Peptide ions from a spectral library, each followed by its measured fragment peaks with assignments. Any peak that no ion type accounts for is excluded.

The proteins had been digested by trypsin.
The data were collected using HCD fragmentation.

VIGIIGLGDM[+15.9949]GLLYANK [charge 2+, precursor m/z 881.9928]
129.101	11 (y1-H2O)
147.113	13 (y1)
185.164	44 (a2)
213.158	44 (b2)
261.155	30 (y2)
270.180	100 (b3)
332.191	15 (y3)
355.271	56 (a4)
383.265	49 (b4)
495.257	31 (y4)
608.337	21 (y5)
1033.522	24 (y10-CH4SO)
1097.538	43 (y10)
1267.628	64 (y12)
1380.700	36 (y13)
Estimated probability: 0.99

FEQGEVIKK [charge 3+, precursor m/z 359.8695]
84.044	8 (imm(E-H2O))
84.080	40 (imm(K-NH3))
86.096	45 (imm(L/I))
102.054	10 (imm(E))
120.080	100 (imm(F))
129.102	89 (y1-H2O)
130.086	35 (y1-NH3)
147.112	72 (y1)
249.123	18 (a2)
275.207	21 (y2)
286.140	8 (internal GEV)
388.290	8 (y3)
392.735	11 (y7-NH3²⁺)
487.361	8 (y4)
673.424	11 (y6)
Estimated probability: 0.99

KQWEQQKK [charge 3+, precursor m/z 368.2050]
84.044	19 (imm(E-H2O))
84.080	100 (imm(K-NH3))
101.071	12 (imm(Q))
102.054	17 (imm(E))
129.102	95 (y1-H2O)
130.086	24 (y1-NH3)
147.112	40 (y1)
159.091	20 (imm(W))
222.123	9 (b3²⁺)
239.150	16 (b2-H2O)
240.134	36 (b2-NH3)
257.160	6 (b2)
257.651	6 (y4-NH3²⁺)
275.208	20 (y2)
362.531	12 (p-NH3³⁺)
386.242	10 (y3-NH3)
403.269	7 (y3)
426.211	6 (b3-NH3)
444.186	7 (internal QWE)
478.752	14 (b7²⁺)
479.246	15 (y7-NH3²⁺)
514.299	13 (y4-NH3)
531.320	8 (y4)
555.258	9 (b4-NH3)
572.284	8 (b4)
660.368	14 (y5)
Estimated probability: 0.99

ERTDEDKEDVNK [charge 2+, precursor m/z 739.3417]
129.102	12 (y1-H2O)
244.129	14 (y2-NH3)
261.154	43 (y2)
360.224	19 (y3)
502.226	23 (b4)
559.732	27 (b9²⁺)
666.288	13 (b11²⁺)
666.784	19 (b11²⁺ 13C)
674.823	16 (y11²⁺)
730.334	69 (p-H2O²⁺)
730.834	100 (p-NH3²⁺)
732.388	18 (y6)
746.294	42 (b6)
1118.461	58 (b9)
1217.526	21 (b10)
Estimated probability: 0.98

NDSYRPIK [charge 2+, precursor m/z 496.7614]
84.080	24 (imm(K-NH3))
86.096	24 (imm(L/I))
87.055	21 (a1)
88.039	19 (imm(D))
129.102	91 (y1-H2O)
130.086	36 (y1-NH3)
136.075	23 (imm(Y))
147.112	79 (y1)
202.082	36 (a2)
213.050	13 (b2-NH3)
230.077	63 (b2)
357.250	21 (y3)
382.226	39 (y6²⁺)
407.203	15 (internal SYR)
439.740	21 (y7²⁺)
487.757	16 (p-H2O²⁺)
488.251	64 (p-NH3²⁺)
513.348	19 (y4)
636.274	22 (b5)
676.415	40 (y5)
763.445	100 (y6)
818.414	21 (a7)
829.387	15 (b7-NH3)
846.409	31 (b7)
878.470	49 (y7)
Estimated probability: 0.99